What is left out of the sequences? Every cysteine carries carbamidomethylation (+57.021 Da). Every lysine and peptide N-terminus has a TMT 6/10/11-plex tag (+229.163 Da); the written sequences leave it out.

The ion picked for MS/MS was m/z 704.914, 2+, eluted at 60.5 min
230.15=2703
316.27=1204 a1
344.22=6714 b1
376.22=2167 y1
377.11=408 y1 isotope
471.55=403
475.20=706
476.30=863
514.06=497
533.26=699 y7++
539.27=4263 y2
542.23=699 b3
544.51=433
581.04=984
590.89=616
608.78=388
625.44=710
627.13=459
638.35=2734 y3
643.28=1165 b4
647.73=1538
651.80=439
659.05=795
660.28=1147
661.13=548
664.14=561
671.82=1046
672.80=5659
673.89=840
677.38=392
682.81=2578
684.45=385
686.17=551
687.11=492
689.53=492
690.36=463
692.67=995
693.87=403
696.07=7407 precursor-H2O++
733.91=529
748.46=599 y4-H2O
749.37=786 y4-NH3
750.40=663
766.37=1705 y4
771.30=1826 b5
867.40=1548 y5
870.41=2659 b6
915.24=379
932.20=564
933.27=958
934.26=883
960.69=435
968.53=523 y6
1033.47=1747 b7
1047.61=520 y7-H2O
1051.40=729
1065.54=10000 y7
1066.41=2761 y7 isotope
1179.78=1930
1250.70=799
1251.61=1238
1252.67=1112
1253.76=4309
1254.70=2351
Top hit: NPTTQVYK
Certainty: 99%
Other contenders: none in contention
Calculated monoisotopic mass: 1407.8128 Da; Bonds covered: 7 of 7; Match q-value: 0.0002; Taxon: Paratrimastix pyriformis; Order taken from the database: none

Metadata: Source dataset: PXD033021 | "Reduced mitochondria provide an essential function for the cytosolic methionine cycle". The sample is from Paratrimastix pyriformis. The study maps the subcellular proteome of the free-living anaerobic flagellate Paratrimastix pyriformis, which has reduced mitochondria, using LOPIT. Differential centrifugation fractions were TMT-labelled, pooled into one multiplex and split into high-pH reversed-phase fractions, to assign proteins to organelles including those of one-carbon folate metabolism. Sample details: material: cells; tmt channels: differential centrifugation subcellular fractions (LOPIT). Protein cleavage by trypsin. Acquisition details: instrument Orbitrap Fusion, fragmentation CID. Expect fragment mass errors of up to 0.5 m/z.